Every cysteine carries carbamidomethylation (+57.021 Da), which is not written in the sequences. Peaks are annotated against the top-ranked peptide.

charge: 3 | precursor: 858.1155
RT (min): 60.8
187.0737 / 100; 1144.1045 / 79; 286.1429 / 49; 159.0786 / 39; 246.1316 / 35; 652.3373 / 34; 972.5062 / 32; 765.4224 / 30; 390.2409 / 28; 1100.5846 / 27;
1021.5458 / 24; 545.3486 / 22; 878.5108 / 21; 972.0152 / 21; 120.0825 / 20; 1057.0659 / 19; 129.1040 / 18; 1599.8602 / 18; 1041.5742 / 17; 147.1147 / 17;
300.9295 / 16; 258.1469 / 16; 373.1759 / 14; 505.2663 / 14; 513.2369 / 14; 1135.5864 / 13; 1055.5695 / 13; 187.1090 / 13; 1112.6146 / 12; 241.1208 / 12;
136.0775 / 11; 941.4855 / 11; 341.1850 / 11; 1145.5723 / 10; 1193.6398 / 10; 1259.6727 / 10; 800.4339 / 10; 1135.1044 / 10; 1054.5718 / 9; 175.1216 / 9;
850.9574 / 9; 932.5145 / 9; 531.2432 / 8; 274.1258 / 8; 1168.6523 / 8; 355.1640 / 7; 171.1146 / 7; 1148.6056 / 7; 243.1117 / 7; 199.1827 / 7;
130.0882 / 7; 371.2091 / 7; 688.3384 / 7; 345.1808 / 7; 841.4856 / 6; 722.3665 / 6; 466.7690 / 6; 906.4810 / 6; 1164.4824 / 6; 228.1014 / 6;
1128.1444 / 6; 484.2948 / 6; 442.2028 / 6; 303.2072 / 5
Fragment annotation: y(1) +K at 147.1147 | y(3) +GV at 303.2072 | y(4) +S at 390.2409 | y(5) +D at 505.2663 | y(6) +F at 652.3373 | y(7) +I at 765.4224 | y(8) +L at 878.5108 | y(9) +Y at 1041.5742 | y(10) +A at 1112.6146 | y(11) +F at 1259.6727 | y(14) +PDK at 1599.8602 | y(14)^2+ at 800.4339 | y(15)^2+ +T at 850.9574 | y(17)^2+ +NQ at 972.0152 | y(18)^2+ +V at 1021.5458 | y(19)^2+ +A at 1057.0659 | y(20)^2+ +S at 1100.5846 | y(21)^2+ +S at 1144.1045 | y(22)^2+ +V at 1193.6398 | b(2) +DA at 187.0737 | b(3) +V at 286.1429 | b(4) +S at 373.1759 | b(6) +SA at 531.2432 | y(1)-H2O at 129.1040 | y(1)-NH3 at 130.0882 | y(4)-NH3^2+ at 187.1090 | y(16)-NH3^2+ at 906.4810 | y(21)-H2O^2+ at 1135.1044 | y(21)-NH3^2+ at 1135.5864 | b(4)-H2O at 355.1640 | b(5)-H2O at 442.2028 | b(6)-H2O at 513.2369 | a(2) at 159.0786 | a(3) at 258.1469 | a(4) at 345.1808 | internal-AV at 171.1146 | internal-NQ at 243.1117 | internal-PDK at 341.1850 | F immonium at 120.0825 | Y immonium at 136.0775
Interpretation: DAVSSAVNQTPDKFAYLIFDSGVK 99%
Modified residues: none | Formula: C116H178N28O38 | Precursor mass error: +15.1 ppm | Matched intensity: 75% | Backbone bonds with an ion: 18 of 23 | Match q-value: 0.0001 | Source protein: Flavocytochrome c (RAK27_07835, A0AAW9K2B2) | Protein positions: 340-363 | Organism: Carnobacterium maltaromaticum | Measured neutral mass: 2571.325 Da

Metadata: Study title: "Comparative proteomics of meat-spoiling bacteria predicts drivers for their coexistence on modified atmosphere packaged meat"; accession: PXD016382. Sample conditions: material: bacterial cells; medium: meat simulation medium; time: exponential growth phase. Digestion was done with trypsin. Fragmentation: HCD; instrument: Q Exactive HF-X.